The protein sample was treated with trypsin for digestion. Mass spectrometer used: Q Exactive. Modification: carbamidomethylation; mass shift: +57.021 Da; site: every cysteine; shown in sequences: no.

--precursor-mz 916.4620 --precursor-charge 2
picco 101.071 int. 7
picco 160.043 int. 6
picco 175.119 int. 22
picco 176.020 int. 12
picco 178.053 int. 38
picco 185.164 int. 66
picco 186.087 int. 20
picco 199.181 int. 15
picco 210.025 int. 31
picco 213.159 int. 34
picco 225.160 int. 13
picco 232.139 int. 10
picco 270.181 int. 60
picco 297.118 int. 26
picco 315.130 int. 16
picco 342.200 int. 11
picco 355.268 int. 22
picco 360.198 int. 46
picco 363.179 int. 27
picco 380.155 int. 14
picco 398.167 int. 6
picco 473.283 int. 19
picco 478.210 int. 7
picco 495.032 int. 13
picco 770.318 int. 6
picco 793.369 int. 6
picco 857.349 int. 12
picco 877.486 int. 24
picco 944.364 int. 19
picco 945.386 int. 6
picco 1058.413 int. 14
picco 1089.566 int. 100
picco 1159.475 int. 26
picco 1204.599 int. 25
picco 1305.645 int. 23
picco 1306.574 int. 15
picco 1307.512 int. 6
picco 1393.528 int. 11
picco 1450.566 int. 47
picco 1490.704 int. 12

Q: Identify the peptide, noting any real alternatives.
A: VIEGQTDPDYQLLGQR (confidence 99%)

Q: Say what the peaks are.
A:
101.071 → imm(Q)
175.119 → y1+
185.164 → a2+
186.087 → internal-GQ
213.159 → b2+
297.118 → internal-EGQ-H2O
315.130 → internal-EGQ
342.200 → b3+
360.198 → y3+
473.283 → y4+
877.486 → y7+
1089.566 → y9+
1204.599 → y10+
1305.645 → y11+

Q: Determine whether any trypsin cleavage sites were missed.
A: Zero missed sites.

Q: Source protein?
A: Spectrin beta chain, erythrocytic (Sptb, P15508, Mus musculus), residues 1119 to 1134.

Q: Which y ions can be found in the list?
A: y1, y3, y4, y7, y9, y10 and y11.